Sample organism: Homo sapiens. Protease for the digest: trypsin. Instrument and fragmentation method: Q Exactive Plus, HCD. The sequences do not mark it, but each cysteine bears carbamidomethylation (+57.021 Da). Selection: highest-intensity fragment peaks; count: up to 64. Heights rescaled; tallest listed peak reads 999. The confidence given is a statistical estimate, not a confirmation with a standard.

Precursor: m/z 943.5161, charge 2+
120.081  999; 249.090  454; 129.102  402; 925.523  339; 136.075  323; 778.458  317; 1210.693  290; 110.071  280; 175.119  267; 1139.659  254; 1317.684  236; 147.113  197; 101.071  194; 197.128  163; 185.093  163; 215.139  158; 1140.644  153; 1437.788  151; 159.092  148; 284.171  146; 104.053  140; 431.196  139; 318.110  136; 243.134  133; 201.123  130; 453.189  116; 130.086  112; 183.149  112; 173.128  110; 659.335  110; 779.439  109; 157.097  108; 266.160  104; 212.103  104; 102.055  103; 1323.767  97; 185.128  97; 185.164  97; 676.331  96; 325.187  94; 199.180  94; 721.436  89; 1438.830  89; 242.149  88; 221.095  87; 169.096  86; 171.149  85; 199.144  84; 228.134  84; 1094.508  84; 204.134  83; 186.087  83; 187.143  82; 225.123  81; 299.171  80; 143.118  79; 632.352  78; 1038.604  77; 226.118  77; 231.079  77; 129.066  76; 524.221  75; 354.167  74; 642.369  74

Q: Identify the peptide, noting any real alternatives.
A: M(ox)TSLNLATIFGPNLLHK (firm, 99%)

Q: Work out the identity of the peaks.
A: 104.053 = immonium M | 110.071 = immonium H | 120.081 = immonium F | 129.102 = y1-H2O | 130.086 = y1-NH3 | 147.113 = y1 | 173.128 = internal SL-CO | 185.093 = b2-CH4SO | 185.128 = internal LA | 187.143 = internal TI-CO | 197.128 = internal TI-H2O | 201.123 = internal SL | 212.103 = internal PN | 215.139 = internal TI | 221.095 = a2 | 228.134 = internal LN | 231.079 = b2-H2O | 249.090 = b2 | 266.160 = y2-H2O | 284.171 = y2 | 299.171 = internal NLA | 318.110 = b3-H2O | 325.187 = internal PNL | 431.196 = b4-H2O | 676.331 = b6 | 721.436 = y6 | 778.458 = y7 | 925.523 = y8 | 1038.604 = y9 | 1139.659 = y10 | 1210.693 = y11 | 1323.767 = y12

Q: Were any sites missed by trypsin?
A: No missed cleavages.

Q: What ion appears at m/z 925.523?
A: The identity of the m/z 925.523 peak is y8: the last 8 residues (FGPNLLHK), charge 1+.

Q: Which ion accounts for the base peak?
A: Peak at m/z 120.081, assigned immonium F: the immonium ion of phenylalanine.